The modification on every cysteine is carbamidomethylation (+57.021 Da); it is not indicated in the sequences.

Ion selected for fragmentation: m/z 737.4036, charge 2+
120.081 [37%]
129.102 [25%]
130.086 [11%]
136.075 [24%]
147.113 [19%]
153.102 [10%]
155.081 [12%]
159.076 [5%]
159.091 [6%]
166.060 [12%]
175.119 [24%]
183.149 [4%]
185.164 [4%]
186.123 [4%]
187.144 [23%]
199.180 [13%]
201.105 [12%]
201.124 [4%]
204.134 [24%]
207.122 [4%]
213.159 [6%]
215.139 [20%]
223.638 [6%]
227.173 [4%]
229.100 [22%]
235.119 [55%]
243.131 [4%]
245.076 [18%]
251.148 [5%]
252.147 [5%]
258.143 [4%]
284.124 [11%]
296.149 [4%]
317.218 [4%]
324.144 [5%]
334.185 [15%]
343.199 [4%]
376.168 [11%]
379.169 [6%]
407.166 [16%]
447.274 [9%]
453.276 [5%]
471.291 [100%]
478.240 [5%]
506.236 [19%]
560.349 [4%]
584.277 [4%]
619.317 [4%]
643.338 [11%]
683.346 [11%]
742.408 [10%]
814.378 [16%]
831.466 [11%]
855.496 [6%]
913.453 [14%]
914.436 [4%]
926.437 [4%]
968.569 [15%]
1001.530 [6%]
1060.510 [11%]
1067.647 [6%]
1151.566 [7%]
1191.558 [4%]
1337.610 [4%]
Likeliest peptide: GDPHVLIVGDPGLGK
Confidence in the match: near certain, 99%
Formula: C66H108N18O20
Precursor error: -4.1 ppm
Bond coverage: 9 of 14
Protein: DNA helicase MCM8 (Mcm8, Q9CWV1)
Protein positions: 439-453
Taxon: Mus musculus
Observed mass: 1472.793 Da
Stretches of unproven order: G1-H4, G9-D10, P11-G12
Peak annotations: 471.291: y5 | 129.102: y1-H2O | 204.134: y2 | 147.113: y1 | 506.236: b5 | 407.166: b4 | 334.185: internal PHV | 968.569: y10 | 130.086: y1-NH3 | 831.466: b8 | 643.338: y7 | 742.408: y8 | 447.274: internal PHVL | 379.169: a4 | 855.496: y9 | 1067.647: y11 | 478.240: a5 | 186.123: y2-H2O | 619.317: b6 | 317.218: y3

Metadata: The sample was obtained from Mus musculus. Sample conditions: material: male germ cells; fraction: fraction 2. The proteins underwent trypsin digestion. Fragmentation was carried out by HCD, with Q Exactive HF as the instrument.